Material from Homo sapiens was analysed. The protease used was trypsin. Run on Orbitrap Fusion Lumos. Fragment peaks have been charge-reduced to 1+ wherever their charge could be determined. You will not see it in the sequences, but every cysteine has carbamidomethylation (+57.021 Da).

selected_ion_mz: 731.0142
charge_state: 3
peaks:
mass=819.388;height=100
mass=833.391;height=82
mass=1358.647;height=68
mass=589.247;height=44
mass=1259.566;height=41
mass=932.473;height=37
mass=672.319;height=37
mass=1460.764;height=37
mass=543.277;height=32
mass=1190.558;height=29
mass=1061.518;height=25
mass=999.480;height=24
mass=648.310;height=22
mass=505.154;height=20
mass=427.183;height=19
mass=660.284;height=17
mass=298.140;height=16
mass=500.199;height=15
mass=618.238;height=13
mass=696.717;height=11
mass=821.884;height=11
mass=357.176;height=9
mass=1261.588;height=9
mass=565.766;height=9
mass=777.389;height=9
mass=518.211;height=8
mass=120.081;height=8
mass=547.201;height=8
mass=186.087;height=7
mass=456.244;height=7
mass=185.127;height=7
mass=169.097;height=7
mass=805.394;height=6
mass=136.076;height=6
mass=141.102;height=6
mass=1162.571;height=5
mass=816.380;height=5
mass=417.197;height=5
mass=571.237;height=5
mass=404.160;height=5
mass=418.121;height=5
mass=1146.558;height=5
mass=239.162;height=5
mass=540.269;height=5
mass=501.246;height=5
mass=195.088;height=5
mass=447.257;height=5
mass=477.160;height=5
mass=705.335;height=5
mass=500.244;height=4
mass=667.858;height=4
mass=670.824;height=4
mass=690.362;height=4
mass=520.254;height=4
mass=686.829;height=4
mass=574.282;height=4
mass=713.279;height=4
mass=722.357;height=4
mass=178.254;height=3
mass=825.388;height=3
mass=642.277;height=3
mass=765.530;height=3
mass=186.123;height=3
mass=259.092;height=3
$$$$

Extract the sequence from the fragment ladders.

The precursor at m/z 731.0142, charge 3+, has a neutral mass of 2190.021 Da.

y series (read from the C-terminus; start 19.018, water plus a proton):
y1 185.127: +166.109 = R(+10.01)
y3 357.176: +172.049 = a gap that may be D + G (this step gives no order)
y4 456.244: +99.068 = V
y5 543.277: +87.033 = S
y6 672.319: +129.042 = E
y7 819.388: +147.069 = F
y8 932.473: +113.085 = L/I
y9 1061.518: +129.045 = E
y10 1190.558: +129.040 = E
y11 1261.588: +71.030 = A
y12 1358.647: +97.059 = P
Remainder from the last y ion to MH+: 832.38 = an unresolved gap

The b series goes from the N-terminus, and its starting value is a proton (1.007):
b2 195.088: +194.081 = a gap that may be G + H (this step gives no order)
b? 520.254: +325.166 = an unresolved gap
b? 648.310: +128.056 = Q
b? 705.335: +57.025 = G
b? 833.391: +128.056 = Q
b? 1259.566: +426.175 = an unresolved gap

Sequence with mass gaps: [gap 194.081][gap 325.166]QGQPAEELFESV[gap 172.049]R(+10). L stands for leucine or isoleucine, which have the same mass.

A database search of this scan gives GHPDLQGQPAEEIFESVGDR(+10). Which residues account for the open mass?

GH weighs 194.080, for the gap of 194.081.
PDL weighs 325.164, for the gap of 325.166.
GD weighs 172.048, for the gap of 172.049.
Peptide mass: 2190.022 Da (calculated).

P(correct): 99%
Fragment ions: y7 at 819.388; b8 at 833.391; y12 at 1358.647; b12 at 1259.566; y8 at 932.473; y6 at 672.319; y5 at 543.277; y10 at 1190.558; y9 at 1061.518; b6 at 648.310; internal PAEE at 427.183; internal PAE at 298.140; y3 at 357.176; y11 at 1261.588; b11 2+ at 565.766; imm F at 120.081; internal QG at 186.087; y4 at 456.244; y1 at 185.127; internal PA at 169.097; a8 at 805.394; internal PA-CO at 141.102; b8 2+ at 417.197; internal PAEEI at 540.269; b10 2+ at 501.246; b2 at 195.088; b7 at 705.335; y12-H2O 2+ at 670.824; b5 at 520.254; b13 2+ at 686.829; internal EE at 259.092